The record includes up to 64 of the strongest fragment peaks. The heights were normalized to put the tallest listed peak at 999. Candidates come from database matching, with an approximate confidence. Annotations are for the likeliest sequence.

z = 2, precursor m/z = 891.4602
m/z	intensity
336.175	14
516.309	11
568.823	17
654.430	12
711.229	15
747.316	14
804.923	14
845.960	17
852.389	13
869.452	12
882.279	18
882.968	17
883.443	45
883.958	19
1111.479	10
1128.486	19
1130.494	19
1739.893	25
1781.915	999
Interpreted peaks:
| m/z | ion |
|---|---|
| 747.316 | y6 |
| 1128.486 | y9 +PFH |
| 654.430 | b6 |
| 568.823 | b10²⁺ |
| 1111.479 | y9-NH3 |
| 882.968 | prec-NH3²⁺ |
| 1781.915 | prec |
Best match: GLLTLRPFHTHSC(+57.02)SR (prob. 60%)

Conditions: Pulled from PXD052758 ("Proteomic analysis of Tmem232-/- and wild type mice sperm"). This sample is of Mus musculus origin. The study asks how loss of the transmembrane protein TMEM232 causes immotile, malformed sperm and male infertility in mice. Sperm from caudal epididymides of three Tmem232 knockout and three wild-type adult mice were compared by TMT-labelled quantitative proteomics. The peptides result from digestion with trypsin. These spectra were measured on timsTOF Pro. Charge deconvolution was applied to those fragments whose charge was readable.